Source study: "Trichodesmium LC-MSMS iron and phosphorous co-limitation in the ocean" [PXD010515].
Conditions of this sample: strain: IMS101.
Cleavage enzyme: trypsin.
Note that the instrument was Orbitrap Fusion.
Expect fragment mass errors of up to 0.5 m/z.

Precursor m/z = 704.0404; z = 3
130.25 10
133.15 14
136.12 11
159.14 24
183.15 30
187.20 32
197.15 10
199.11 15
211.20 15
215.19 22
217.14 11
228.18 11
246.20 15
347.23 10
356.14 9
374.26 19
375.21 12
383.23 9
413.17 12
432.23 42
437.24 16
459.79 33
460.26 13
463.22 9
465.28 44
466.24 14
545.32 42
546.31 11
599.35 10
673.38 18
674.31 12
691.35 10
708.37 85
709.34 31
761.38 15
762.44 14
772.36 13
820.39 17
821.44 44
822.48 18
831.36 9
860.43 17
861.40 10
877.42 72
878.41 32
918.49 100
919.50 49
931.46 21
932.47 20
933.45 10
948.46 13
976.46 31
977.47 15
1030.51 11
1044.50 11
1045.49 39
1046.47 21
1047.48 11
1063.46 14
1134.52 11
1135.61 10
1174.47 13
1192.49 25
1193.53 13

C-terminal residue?
Lysine, K.

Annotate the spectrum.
{"y2 +VK": 246.20, "y3 +E": 375.21, "y4 +G": 432.23, "y5 +L": 545.32, "y6 +Y": 708.37, "y7 +L": 821.44, "y8 +P": 918.49, "y8++": 459.79, "y10 +SE": 1134.52, "y17++": 948.46, "b2 +TI": 215.19, "b4 +IH": 465.28, "b6 +PE": 691.35, "b7 +E": 820.39, "b8 +G": 877.42, "b9 +V": 976.46, "b10 +S": 1063.46, "b11 +E": 1192.49, "y2-H2O": 228.18, "y9-NH3": 1030.51, "b2-H2O": 197.15, "b6-H2O": 673.38, "b10-H2O": 1045.49, "a2": 187.20, "a4": 437.24, "immonium Y": 136.12, "b4 isotope": 466.24, "y5 isotope": 546.31, "y6 isotope": 709.34, "y7 isotope": 822.48, "b8 isotope": 878.41, "y8 isotope": 919.50, "b9 isotope": 977.47, "b10-H2O isotope": 1046.47, "y10 isotope": 1135.61, "b11 isotope": 1193.53}

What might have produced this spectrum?
TIIHPEEGVSEPLYLGEVK [near certain, 99%]

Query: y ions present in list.
y2, y3, y4, y5, y6, y7, y8, y10 and y17.

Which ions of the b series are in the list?
b2, b4, b6, b7, b8, b9, b10 and b11.

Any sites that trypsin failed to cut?
None.